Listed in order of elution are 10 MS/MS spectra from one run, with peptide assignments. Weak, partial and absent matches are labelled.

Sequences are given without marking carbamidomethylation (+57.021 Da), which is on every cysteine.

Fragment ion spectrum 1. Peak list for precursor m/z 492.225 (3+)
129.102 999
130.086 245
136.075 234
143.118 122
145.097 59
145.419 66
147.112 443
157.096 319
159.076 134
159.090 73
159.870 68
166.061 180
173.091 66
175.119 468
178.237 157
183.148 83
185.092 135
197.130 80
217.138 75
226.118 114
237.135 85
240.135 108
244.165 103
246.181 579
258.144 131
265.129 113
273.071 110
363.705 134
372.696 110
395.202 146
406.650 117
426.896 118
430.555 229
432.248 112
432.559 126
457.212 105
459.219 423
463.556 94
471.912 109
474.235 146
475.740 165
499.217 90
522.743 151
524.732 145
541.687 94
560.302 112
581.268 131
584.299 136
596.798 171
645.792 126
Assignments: 147.112: y1 | 246.181: y2 | 432.248: y4 | 560.302: y5 | 372.696: y7(2+) | 524.732: y9(2+) | 645.792: y11(2+) | 185.092: b2 | 129.102: y1-18 | 130.086: y1-17 | 475.740: y9-98(2+) | 596.798: y11-98(2+) | 157.096: a2 | 499.217: PSQAD internal
Best candidate: SPLEHS[Phospho]PSQADVK
P(correct): 0.90
Other possibilities: SPLEHSPS[Phospho]QADVK (0.10)
Localization is not certain.

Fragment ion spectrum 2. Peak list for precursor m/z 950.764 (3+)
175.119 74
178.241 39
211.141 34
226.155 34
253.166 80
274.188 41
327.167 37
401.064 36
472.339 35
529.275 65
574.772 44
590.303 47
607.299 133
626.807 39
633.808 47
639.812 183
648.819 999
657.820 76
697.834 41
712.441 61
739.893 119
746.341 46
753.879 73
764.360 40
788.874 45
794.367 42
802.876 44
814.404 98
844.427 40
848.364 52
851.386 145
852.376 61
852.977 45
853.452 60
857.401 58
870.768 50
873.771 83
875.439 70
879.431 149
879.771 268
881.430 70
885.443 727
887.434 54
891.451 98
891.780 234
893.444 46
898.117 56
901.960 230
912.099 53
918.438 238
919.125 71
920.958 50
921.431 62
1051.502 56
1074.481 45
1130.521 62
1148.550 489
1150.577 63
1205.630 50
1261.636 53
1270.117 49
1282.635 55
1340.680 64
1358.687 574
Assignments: 175.119: y1 | 764.360: y7 | 851.386: y8 | 1051.502: y10 | 1148.550: y11 | 1261.636: y12 | 1358.687: y13 | 814.404: b7 | 529.275: b9(2+) | 746.341: y7-18 | 1340.680: y13-18 | 253.166: b2-17 | 607.299: b11-98(2+) | 802.876: b14-98(2+)
Best candidate: LREQGTESRSS[Phospho]T[Phospho]PLPTVSSSAENTR
P(correct): 0.45
Other possibilities: LREQGTESRS[Phospho]ST[Phospho]PLPTVSSSAENTR (0.35); LREQGTES[Phospho]RSST[Phospho]PLPTVSSSAENTR (0.10)
Localization is not certain.

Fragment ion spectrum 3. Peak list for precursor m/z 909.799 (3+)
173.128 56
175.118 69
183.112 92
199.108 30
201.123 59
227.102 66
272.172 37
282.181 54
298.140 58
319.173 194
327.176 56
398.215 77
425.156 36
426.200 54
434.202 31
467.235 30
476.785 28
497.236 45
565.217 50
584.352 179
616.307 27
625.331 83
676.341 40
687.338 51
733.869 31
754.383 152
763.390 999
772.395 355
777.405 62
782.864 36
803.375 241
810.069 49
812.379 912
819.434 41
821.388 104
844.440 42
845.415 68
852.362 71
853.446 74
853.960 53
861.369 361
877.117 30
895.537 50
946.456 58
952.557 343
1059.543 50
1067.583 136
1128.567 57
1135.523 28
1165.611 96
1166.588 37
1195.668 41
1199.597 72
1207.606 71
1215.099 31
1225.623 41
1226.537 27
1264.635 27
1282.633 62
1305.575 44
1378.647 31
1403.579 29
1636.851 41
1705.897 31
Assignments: 175.118: y1 | 272.172: y2 | 584.352: y5 | 895.537: y8 | 952.557: y9 | 476.785: y9(2+) | 1067.583: y10 | 1195.668: y11 | 1636.851: y16 | 810.069: y23(3+) | 201.123: b2 | 1705.897: y17-98 | 853.446: y17-98(2+) | 1165.611: y23-98(2+) | 183.112: b2-18 | 282.181: b3-18 | 173.128: a2 | 298.140: PEA internal | 426.200: PEAQ internal | 497.236: PEAQA internal | 625.331: PEAQAK internal
Best candidate: VTVPEAQAKS[Phospho]PTAGDKDGPTLPSKPR
P(correct): 0.85

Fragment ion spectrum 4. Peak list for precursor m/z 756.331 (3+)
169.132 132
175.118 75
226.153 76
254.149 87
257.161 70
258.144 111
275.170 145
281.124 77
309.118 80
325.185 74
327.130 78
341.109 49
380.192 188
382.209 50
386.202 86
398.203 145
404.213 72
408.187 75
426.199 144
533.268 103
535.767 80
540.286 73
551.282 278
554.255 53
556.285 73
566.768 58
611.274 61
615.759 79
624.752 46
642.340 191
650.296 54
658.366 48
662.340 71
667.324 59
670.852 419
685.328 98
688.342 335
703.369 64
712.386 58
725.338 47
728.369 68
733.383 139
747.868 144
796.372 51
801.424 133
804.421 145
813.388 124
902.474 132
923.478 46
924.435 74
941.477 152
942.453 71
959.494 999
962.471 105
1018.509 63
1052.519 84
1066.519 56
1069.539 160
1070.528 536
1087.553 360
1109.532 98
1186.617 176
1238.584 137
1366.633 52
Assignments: 175.118: y1 | 533.268: y5 | 733.383: y7 | 804.421: y8 | 1018.509: y10 | 540.286: b5-98 | 728.369: b7-98
Best candidate: RQSS[Phospho]VTSQS[Phospho]QDVASLSSPSR
P(correct): 0.30
Other possibilities: RQS[Phospho]SVTSQS[Phospho]QDVASLSSPSR (0.25); RQSSVT[Phospho]SQS[Phospho]QDVASLSSPSR (0.10); RQSSVTS[Phospho]QS[Phospho]QDVASLSSPSR (0.10)
Localization is not certain.
Likely interfering peptide: GDGPVQGTIHFEQK (2+), giving 275.170: y2 | 327.130: b4 | 404.213: y3 | 426.199: b5 | 551.282: y4 | 554.255: b6 | 611.274: b7 | 688.342: y5 | 801.424: y6 | 902.474: y7 | 959.494: y8 | 962.471: b10 | 1087.553: y9 | 1109.532: b11 | 1186.617: y10 | 1238.584: b12 | 1366.633: b13

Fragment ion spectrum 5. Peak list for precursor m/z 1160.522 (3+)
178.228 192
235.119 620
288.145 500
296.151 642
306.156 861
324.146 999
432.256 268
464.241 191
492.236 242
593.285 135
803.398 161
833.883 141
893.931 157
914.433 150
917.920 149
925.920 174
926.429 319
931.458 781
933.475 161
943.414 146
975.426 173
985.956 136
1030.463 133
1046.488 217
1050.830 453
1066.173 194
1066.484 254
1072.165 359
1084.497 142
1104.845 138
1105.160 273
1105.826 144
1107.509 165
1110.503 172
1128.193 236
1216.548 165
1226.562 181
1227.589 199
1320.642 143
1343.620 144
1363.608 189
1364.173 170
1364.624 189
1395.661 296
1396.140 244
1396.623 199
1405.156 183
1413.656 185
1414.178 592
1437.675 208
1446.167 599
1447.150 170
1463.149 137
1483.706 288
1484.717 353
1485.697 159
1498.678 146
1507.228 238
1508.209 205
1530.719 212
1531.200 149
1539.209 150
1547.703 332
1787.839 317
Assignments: 432.256: y4 | 803.398: y9 | 931.458: y10 | 1046.488: y11 | 1547.703: y15 | 306.156: b3 | 492.236: b4 | 593.285: b5 | 914.433: y10-17 | 1483.706: y15-64 | 925.920: y18-98(2+) | 288.145: b3-18 | 464.241: a4 | 926.429: y18-98(2+) isotope | 1484.717: y15-64 isotope
Best candidate: APHWTSASLTEAAAHPHS[Phospho]PEM[Oxidation]KDQGGAGEGLSR
P(correct): 0.70
Other possibilities: APHWTS[Phospho]ASLTEAAAHPHSPEM[Oxidation]KDQGGAGEGLSR (0.05); APHWTSAS[Phospho]LTEAAAHPHSPEM[Oxidation]KDQGGAGEGLSR (0.05)
Localization is not certain.

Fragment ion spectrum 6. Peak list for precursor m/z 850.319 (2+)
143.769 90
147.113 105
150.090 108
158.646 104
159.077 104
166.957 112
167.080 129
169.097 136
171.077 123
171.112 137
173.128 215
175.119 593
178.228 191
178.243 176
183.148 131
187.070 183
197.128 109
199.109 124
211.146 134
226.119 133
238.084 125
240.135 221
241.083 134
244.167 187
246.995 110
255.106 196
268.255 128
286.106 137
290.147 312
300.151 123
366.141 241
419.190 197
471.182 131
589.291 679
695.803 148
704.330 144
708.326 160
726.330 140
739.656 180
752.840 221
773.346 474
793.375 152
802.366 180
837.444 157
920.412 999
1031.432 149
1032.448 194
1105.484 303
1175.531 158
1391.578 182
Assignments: 175.119: y1 | 290.147: y2 | 419.190: y3 | 589.291: y5 | 704.330: y6 | 773.346: y7-98 | 920.412: y8-98 | 1105.484: y10-98 | 173.128: a2
Best candidate: ISES[Phospho]GQFS[Phospho]DGLEDR
P(correct): 0.50
Other possibilities: IS[Phospho]ESGQFS[Phospho]DGLEDR (0.50)
Localization is not certain.

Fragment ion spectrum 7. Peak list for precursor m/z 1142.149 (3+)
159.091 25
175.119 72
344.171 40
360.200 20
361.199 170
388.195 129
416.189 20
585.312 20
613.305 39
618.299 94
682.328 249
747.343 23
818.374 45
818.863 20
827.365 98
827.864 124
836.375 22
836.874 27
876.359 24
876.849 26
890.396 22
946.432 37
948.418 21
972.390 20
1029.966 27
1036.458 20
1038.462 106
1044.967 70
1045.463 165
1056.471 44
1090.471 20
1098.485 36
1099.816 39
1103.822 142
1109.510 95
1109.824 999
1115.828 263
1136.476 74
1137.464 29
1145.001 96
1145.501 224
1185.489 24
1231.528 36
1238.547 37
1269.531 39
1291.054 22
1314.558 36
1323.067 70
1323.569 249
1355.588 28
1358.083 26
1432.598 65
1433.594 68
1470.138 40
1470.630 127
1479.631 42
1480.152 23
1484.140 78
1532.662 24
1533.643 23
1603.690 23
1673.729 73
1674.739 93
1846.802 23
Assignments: 175.119: y1 | 361.199: y2 | 618.299: y5 | 747.343: y6 | 818.374: y7 | 946.432: y8 | 1109.510: y9 | 1269.531: y10 | 1432.598: y11 | 1673.729: y14 | 1044.967: y18(2+) | 1145.001: y20(2+) | 1323.067: y24(2+) | 388.195: b4 | 613.305: b6 | 876.359: b17(2+) | 344.171: y2-17 | 1036.458: y18-17(2+) | 1314.558: y24-17(2+) | 1470.138: y27-98(2+) | 682.328: b7-98 | 1038.462: b11-98 | 1238.547: b13-98 | 827.365: b17-98(2+) | 360.200: a4 | 585.312: a6 | 1136.476: prec-17(3+) | 416.189: SRGD internal | 159.091: imm W | 827.864: b17-98(2+) isotope | 1045.463: y18(2+) isotope | 1145.501: y20(2+) isotope | 1433.594: y11 isotope | 1470.630: y27-98(2+) isotope | 1674.739: y14 isotope
Best candidate: SGSRPQS[Phospho]PSGDAESRGDAAVYCYQAEAGEWR
P(correct): 0.99

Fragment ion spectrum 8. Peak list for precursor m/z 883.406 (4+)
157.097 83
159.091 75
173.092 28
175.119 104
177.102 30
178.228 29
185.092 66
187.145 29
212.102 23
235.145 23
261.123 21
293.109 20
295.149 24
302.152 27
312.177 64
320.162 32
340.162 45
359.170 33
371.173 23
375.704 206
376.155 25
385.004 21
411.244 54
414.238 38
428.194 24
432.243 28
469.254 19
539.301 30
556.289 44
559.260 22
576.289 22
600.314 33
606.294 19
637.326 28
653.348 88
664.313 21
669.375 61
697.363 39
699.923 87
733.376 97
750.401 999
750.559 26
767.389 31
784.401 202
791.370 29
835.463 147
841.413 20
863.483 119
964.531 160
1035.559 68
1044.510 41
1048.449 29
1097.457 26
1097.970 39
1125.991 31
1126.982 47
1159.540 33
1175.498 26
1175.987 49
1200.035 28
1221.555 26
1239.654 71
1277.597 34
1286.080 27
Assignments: 175.119: y1 | 312.177: y2 | 411.244: y3 | 539.301: y4 | 653.348: y5 | 750.401: y6 | 375.704: y6(2+) | 863.483: y7 | 432.243: y7(2+) | 964.531: y8 | 1035.559: y9 | 1239.654: y11 | 791.370: y20(3+) | 185.092: b2 | 371.173: b3 | 428.194: b4 | 556.289: b5 | 669.375: b6 | 784.401: b7 | 1044.510: b9 | 1159.540: b10 | 295.149: y2-17 | 733.376: y6-17 | 1125.991: b20-98(2+) | 157.097: a2 | 173.092: AT internal | 212.102: PN internal | 261.123: PY internal | 320.162: YVG internal | 340.162: PNQ internal | 469.254: PWGK internal | 576.289: PNQVH internal | 697.363: PWGKLD internal | 159.091: imm W
Best candidate: SPWGKLDPYDS[Phospho]SEDDKEYVGFATLPNQVHR
P(correct): 0.45
Other possibilities: SPWGKLDPYDSS[Phospho]EDDKEYVGFATLPNQVHR (0.45)
Localization is not certain.

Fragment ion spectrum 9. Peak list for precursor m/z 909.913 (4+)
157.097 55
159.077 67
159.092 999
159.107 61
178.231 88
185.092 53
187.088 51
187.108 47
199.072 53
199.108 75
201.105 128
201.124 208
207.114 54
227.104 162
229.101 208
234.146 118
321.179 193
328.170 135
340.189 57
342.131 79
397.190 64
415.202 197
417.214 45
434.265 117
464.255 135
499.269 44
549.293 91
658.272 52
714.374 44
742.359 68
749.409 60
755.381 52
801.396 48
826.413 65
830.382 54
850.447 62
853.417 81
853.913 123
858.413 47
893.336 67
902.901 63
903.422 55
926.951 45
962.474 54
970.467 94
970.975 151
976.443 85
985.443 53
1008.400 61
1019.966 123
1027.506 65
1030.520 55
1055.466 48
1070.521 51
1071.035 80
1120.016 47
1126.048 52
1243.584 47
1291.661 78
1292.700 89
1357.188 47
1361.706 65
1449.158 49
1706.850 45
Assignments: 234.146: y2 | 321.179: y3 | 434.265: y4 | 549.293: y5 | 749.409: y7 | 850.447: y8 | 1291.661: y12 | 415.202: b3 | 742.359: b6 | 417.214: y8-17(2+) | 962.474: y9-17 | 853.417: y16-98(2+) | 926.951: y17-98(2+) | 970.467: y18-98(2+) | 1070.521: y20-98(2+) | 397.190: b3-18 | 201.124: a2 | 157.097: SP-28 internal | 185.092: SP internal | 187.108: VS internal | 199.108: PE-28 internal | 201.105: PM-28 internal | 227.104: PE internal | 229.101: PM internal | 328.170: PMV internal | 342.131: PED internal | 658.272: PEDTQS internal | 159.092: imm W | 853.913: y16-98(2+) isotope | 970.975: y18-98(2+) isotope
Best candidate: DLWPMVSPEDTQSLSFSEES[Phospho]PSKETSLDISSK
P(correct): 0.60
Other possibilities: DLWPMVSPEDTQSLSFS[Phospho]EESPSKETSLDISSK (0.25)
Localization is not certain.

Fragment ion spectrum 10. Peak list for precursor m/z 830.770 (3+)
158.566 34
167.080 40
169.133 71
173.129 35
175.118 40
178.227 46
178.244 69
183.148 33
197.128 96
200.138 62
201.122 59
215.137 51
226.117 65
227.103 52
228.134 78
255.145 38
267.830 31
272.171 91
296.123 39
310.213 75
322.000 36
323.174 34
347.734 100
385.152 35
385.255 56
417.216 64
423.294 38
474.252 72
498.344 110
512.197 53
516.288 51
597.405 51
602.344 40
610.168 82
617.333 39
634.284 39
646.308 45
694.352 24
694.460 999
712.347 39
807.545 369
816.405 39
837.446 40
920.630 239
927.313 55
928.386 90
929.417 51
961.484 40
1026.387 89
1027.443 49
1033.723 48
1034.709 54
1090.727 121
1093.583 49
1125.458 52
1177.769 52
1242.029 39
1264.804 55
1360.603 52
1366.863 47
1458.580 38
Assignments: 175.118: y1 | 272.171: y2 | 385.255: y3 | 498.344: y4 | 597.405: y5 | 694.460: y6 | 347.734: y6(2+) | 807.545: y7 | 920.630: y8 | 1033.723: y9 | 1090.727: y10 | 1177.769: y11 | 1264.804: y12 | 610.168: b5 | 927.313: b8 | 1026.387: b9 | 1125.458: b10 | 255.145: y2-17 | 512.197: b5-98 | 169.133: PV-28 internal | 173.129: VT-28 internal | 197.128: PV internal | 201.122: VT internal | 227.103: PE internal | 310.213: LPV internal | 417.216: PGYV internal | 423.294: LLPV internal | 617.333: PGYVVT internal
Best candidate: SES[Phospho]PEPGYVVTSSGLLLPVLLPR
P(correct): 0.60
Other possibilities: S[Phospho]ESPEPGYVVTSSGLLLPVLLPR (0.25); SESPEPGY[Phospho]VVTSSGLLLPVLLPR (0.15)
Localization is not certain.

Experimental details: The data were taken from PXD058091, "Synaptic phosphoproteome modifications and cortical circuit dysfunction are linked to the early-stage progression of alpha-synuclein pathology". Species of origin: Mus musculus. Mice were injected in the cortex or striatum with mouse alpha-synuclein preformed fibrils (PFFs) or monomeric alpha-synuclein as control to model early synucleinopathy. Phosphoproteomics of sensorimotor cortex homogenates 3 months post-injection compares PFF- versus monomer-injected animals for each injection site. Experimental condition: strain: C57; material: sensorimotor cortex homogenate; treatment: alpha-synuclein preformed fibrils; time: 3 months post-injection; extract: phosphopeptide enrichment (PolyMAC). The protease used was trypsin. Tandem mass spectra were obtained on Orbitrap Fusion Lumos by means of HCD fragmentation.